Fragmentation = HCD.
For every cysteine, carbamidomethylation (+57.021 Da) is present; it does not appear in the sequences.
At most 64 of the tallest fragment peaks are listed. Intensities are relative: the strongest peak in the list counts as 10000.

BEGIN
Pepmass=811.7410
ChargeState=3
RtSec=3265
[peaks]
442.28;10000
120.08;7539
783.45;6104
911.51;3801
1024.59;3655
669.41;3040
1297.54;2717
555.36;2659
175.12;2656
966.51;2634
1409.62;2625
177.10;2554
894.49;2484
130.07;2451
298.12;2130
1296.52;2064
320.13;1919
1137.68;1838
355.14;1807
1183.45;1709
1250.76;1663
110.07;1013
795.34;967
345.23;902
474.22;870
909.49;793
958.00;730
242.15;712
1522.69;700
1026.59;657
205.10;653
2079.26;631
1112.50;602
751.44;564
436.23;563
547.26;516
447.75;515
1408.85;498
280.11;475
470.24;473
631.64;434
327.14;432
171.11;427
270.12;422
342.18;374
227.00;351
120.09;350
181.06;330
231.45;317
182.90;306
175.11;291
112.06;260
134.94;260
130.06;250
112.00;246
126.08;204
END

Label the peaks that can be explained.
175.12 y1 +R | 345.23 y3 +AV | 442.28 y4 +P | 555.36 y5 +L | 669.41 y6 +N | 783.45 y7 +N | 911.51 y8 +Q | 1024.59 y9 +L | 1137.68 y10 +L | 1250.76 y11 +L | 751.44 y13 2+ +NH | 966.51 y17 2+ | 298.12 b2 +[-17.0265]-QW | 355.14 b3 +G | 1183.45 b10 | 1296.52 b11 +L | 1409.62 b12 +L | 1522.69 b13 +L | 894.49 y8-NH3 | 958.00 y17-NH3 2+ | 280.11 b2-H2O | 270.12 a2 | 327.14 a3 | 171.11 int. AV | 177.10 int. GF-CO | 205.10 int. GF | 242.15 int. LQ | 320.13 int. GFD | 342.18 int. NNL | 436.23 int. ANHL | 470.24 int. LQNN | 110.07 imm H | 120.08 imm F

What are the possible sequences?
1. [-17.0265]-QWGFDDEANHLLLQNNLPAVR (confidence 0.99)

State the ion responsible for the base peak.
That's y4 at m/z 442.28, in other words the last 4 residues (PAVR), charge 1+.